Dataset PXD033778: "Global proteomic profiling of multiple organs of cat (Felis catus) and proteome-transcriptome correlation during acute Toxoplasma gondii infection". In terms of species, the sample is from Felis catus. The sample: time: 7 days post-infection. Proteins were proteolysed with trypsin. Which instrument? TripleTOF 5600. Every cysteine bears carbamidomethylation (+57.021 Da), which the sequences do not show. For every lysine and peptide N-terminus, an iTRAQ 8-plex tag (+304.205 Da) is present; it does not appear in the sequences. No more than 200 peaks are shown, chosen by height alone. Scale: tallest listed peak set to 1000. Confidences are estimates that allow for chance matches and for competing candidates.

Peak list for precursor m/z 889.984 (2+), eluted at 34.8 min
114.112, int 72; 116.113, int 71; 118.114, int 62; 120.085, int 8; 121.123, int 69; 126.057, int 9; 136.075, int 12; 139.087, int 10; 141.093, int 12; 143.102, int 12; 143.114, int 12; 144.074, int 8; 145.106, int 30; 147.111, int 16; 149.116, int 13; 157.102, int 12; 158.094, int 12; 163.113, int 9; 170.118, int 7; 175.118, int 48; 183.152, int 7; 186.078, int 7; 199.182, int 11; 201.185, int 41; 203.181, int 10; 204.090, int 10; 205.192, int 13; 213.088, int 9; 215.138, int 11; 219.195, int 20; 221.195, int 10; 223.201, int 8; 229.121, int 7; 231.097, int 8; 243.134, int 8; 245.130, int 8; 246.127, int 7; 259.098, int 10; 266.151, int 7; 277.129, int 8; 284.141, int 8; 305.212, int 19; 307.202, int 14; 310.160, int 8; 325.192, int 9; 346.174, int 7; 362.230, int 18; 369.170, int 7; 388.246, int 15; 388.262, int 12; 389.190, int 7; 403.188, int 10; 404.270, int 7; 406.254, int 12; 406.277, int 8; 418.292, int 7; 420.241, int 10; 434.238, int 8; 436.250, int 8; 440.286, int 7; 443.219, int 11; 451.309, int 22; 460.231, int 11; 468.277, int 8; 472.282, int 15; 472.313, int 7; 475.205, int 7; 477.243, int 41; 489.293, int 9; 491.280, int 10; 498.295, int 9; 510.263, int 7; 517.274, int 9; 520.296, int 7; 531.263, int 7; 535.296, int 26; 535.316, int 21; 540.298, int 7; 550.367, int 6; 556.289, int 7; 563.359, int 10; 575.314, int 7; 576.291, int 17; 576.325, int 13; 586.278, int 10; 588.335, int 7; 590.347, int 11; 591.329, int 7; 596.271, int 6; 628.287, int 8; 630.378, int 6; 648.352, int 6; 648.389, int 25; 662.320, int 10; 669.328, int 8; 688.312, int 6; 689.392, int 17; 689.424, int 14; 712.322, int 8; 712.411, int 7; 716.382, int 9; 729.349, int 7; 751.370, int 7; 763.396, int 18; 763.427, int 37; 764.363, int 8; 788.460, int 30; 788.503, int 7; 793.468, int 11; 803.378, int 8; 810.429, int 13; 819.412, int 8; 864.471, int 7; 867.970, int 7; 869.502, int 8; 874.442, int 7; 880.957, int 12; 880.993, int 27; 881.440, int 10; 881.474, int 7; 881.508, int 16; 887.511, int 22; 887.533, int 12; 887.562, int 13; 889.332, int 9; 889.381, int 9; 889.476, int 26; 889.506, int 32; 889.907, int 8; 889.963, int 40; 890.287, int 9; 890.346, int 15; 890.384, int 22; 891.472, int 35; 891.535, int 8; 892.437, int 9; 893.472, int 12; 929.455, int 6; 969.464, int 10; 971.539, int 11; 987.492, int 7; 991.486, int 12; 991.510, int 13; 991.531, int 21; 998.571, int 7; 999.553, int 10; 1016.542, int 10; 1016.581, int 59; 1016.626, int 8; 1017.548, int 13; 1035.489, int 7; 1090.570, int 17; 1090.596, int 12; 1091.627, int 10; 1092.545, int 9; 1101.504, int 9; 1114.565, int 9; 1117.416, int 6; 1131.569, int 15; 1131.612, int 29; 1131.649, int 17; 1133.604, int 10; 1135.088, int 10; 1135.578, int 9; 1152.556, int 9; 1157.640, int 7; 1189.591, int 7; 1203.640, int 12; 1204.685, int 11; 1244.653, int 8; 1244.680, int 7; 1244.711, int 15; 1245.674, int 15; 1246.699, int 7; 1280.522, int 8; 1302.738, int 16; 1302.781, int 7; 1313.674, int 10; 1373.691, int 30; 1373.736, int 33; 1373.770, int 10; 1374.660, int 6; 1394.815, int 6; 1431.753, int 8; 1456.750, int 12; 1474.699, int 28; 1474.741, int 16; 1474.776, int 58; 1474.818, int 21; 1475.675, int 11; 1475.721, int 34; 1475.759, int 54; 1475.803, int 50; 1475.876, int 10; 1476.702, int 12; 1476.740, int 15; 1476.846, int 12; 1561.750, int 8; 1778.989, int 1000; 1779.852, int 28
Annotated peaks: prec = 1778.989, reporter = 114.112, reporter = 116.113, reporter = 118.114, y10 = 1016.581, y1 = 175.118, y5 = 477.243, b4 = 763.427, y13 = 1373.736, y8 = 788.460, y11 = 1131.612, prec-18(2+) = 880.993, b2 = 535.296, b3 = 648.389, b6 = 991.531, whole tag = 305.212, y7 = 689.392, b9 = 1302.738, b1 = 406.254, y1-17 = 158.094, y9 = 887.533, b7 = 1090.596, y4-17 = 403.188, y10-17 = 999.553, y11-17 = 1114.565, b5-18 = 874.442, prec-17(2+) = 881.474, y12 = 1244.680, y10-18 = 998.571, y3-17 = 346.174, b3-18 = 630.378
Potential peptides:
1) TEIDEVVLVGGSTR 99%
Formula: C69[13C]7H131N20[15N]O27; Monoisotopic mass: 1777.9728 Da; Share of listed intensity explained: 45%; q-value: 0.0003; From protein: Heat shock 70 kDa protein 13 (HSPA13, A0ABI7WFI6); Location: 435-448; Neutral mass: 1777.953 Da; Order not fixed by the main ion series: L8-V9, G10-T13